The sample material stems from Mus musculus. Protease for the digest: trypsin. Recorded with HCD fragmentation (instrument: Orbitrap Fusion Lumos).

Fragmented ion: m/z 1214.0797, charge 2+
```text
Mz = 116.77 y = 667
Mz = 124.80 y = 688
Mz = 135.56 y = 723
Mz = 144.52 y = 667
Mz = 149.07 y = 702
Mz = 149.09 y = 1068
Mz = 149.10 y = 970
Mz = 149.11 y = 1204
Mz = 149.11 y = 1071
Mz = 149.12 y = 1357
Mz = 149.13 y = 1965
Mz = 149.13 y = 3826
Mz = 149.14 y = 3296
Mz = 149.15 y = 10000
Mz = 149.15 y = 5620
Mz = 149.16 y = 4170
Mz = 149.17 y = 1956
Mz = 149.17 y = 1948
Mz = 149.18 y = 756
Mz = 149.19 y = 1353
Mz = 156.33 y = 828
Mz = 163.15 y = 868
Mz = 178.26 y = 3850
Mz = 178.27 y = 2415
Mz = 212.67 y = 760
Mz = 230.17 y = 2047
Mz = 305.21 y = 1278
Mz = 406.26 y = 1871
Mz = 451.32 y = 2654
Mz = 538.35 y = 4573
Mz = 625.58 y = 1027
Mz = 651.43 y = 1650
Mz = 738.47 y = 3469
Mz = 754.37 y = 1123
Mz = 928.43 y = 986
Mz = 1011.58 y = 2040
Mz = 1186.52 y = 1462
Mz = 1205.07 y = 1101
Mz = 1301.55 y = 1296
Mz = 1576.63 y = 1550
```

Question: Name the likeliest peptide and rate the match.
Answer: [+304.2071]-TTC[+57.0215]SSSEEDDC[+57.0215]ISLSK[+304.2071]
Confidence: 99%
Runners-up: -

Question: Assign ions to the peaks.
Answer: 305.21 [tag ion], 406.26 [b1], 451.32 [y1], 538.35 [y2], 651.43 [y3], 738.47 [y4], 754.37 [b4], 928.43 [b6], 1011.58 [y6], 1186.52 [b8], 1205.07 [prec-H2O²⁺], 1301.55 [b9]

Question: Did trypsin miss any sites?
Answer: No missed cleavages.

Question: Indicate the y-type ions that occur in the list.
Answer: y1, y2, y3, y4 and y6.